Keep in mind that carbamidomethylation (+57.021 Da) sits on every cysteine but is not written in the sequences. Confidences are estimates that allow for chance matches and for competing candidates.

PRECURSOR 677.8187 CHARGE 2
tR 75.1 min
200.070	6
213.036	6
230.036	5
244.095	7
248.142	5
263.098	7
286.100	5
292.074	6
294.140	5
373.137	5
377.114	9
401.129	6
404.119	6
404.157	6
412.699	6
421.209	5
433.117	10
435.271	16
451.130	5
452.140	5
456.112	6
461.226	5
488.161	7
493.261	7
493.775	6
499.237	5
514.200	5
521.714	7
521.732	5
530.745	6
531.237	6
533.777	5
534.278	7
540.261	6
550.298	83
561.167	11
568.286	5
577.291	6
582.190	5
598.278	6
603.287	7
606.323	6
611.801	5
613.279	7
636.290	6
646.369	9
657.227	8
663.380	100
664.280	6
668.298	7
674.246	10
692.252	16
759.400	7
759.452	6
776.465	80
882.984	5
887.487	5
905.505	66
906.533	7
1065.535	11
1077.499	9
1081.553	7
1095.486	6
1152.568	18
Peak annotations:
435.271: y3
550.298: y4
663.380: y5
776.465: y6
905.505: y7
1065.535: y8
1152.568: y9
692.252: b6
674.246: b6-H2O
377.114: int(SCE)
Possible sequences:
#1 DSSCELIDFLR - confident
PTMs: only the fixed ones
Elemental formula: C57H91N15O21S
Theoretical neutral mass: 1353.6235 Da
Bond coverage: 7 of 10
Protein match: L-glutamate gamma-semialdehyde dehydrogenase (SAMN05444388_101152, A0A1M5FX64)
Position in protein: 140-150
Protein's organism: Flavobacterium johnsoniae
Measured neutral mass: 1353.623 Da
Cleavage: one end was not made by the enzyme

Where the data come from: The biological material was derived from Flavobacterium johnsoniae. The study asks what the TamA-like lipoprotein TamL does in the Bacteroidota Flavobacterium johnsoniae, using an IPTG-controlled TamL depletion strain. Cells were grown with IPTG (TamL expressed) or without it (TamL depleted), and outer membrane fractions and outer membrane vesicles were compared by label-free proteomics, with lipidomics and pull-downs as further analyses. Recorded for this sample: medium: CYE medium. The proteins underwent trypsin digestion. What were the spectra measured on? timsTOF Pro.